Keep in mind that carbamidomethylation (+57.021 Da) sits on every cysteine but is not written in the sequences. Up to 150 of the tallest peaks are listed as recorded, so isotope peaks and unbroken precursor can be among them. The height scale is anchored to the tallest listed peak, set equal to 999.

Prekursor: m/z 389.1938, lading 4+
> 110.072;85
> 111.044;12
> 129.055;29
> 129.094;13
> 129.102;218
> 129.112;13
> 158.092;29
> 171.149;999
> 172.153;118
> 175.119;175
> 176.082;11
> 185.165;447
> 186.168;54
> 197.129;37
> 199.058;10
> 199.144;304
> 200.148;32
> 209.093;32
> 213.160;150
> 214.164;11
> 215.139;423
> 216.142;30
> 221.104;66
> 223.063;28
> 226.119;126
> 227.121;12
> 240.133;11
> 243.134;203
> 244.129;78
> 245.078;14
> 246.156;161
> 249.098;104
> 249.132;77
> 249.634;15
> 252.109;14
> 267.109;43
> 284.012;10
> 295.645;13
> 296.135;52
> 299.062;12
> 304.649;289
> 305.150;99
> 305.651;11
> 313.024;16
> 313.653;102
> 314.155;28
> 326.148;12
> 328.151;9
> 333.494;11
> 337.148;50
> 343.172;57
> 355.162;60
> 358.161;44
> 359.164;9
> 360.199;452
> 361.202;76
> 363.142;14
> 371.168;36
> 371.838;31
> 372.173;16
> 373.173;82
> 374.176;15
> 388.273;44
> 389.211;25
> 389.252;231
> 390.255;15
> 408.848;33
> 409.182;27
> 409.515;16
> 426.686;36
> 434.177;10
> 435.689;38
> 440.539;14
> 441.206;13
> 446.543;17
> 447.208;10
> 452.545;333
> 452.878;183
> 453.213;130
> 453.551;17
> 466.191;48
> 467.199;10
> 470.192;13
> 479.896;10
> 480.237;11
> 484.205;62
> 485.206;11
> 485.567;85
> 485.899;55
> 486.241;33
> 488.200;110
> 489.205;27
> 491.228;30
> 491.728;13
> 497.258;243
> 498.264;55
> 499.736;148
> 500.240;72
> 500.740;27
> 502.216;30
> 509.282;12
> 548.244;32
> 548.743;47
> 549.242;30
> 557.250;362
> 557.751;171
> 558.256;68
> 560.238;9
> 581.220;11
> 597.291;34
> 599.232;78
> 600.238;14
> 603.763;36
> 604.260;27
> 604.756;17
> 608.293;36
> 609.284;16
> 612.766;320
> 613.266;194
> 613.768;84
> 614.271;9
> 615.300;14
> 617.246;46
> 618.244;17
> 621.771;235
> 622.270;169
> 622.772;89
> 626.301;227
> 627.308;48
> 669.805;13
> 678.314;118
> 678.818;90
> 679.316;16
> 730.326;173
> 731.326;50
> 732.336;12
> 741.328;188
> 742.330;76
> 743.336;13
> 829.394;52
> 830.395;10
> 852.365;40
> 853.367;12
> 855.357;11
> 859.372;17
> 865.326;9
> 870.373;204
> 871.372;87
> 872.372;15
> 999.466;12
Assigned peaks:
110.072  immonium H
158.092  y1-NH3+
171.149  a2+
172.153  a2+ isotope
175.119  y1+
185.165  int(VL-CO)
186.168  int(VL-CO) isotope
199.144  b2+
200.148  b2+ isotope
213.160  int(VL)
214.164  int(VL) isotope
215.139  int(LE-CO)
216.142  int(LE-CO) isotope
243.134  int(LE)
244.129  int(DK)
245.078  int(ED)
246.156  y2+
249.098  int(EH-H2O)
249.132  y4++
249.634  y4++ isotope
252.109  int(HN)
267.109  int(EH)
304.649  y5-H2O++
305.150  y5-H2O++ isotope
305.651  y5-H2O++ 2nd isotope
313.653  y5++
314.155  y5++ isotope
333.494  y8+++
343.172  y3-NH3+
355.162  int(EDK-H2O)
358.161  int(LED)
359.164  int(LED) isotope
360.199  y3+
361.202  y3+ isotope
371.168  y6++
371.838  y9+++
372.173  y9+++ isotope
373.173  int(EDK)
374.176  int(EDK) isotope
426.686  y7-H2O++
435.689  y7++
452.545  y11+++
452.878  y11+++ isotope
453.213  y11+++ 2nd isotope
453.551  y11+++ 3rd isotope
485.567  y12+++
485.899  y12+++ isotope
488.200  int(DKED)
489.205  int(DKED) isotope
491.228  y8-NH3++
491.728  y8-NH3++ isotope
497.258  y4+
498.264  y4+ isotope
499.736  y8++
500.240  y8++ isotope
500.740  y8++ 2nd isotope
502.216  int(EDKE)
548.244  y9-H2O++
557.250  y9++
557.751  y9++ isotope
558.256  y9++ 2nd isotope
608.293  y5-H2O+
612.766  y10-H2O++
613.266  y10-H2O++ isotope
613.768  y10-H2O++ 2nd isotope
614.271  y10-H2O++ 3rd isotope
621.771  y10++
622.270  y10++ isotope
622.772  y10++ 2nd isotope
626.301  y5+
627.308  y5+ isotope
669.805  y11-NH3++
678.314  y11++
678.818  y11++ isotope
679.316  y11++ 2nd isotope
741.328  y6+
742.330  y6+ isotope
743.336  y6+ 2nd isotope
852.365  y7-H2O+
853.367  y7-H2O+ isotope
870.373  y7+
871.372  y7+ isotope
872.372  y7+ 2nd isotope
Best candidate: VVLEDKEDEHNAR
Probability: 99%
Formula: C64H104N20O25; Theoretical neutral mass: 1552.7481 Da; Precursor error: -1.3 ppm; From protein: KN motif and ankyrin repeat domain-containing protein 4 (KANK4, Q5T7N3); Location: 259-271; Organism: Homo sapiens; Order not shown by the fragments: none

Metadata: Sample organism: Homo sapiens. Peptides were fragmented with HCD.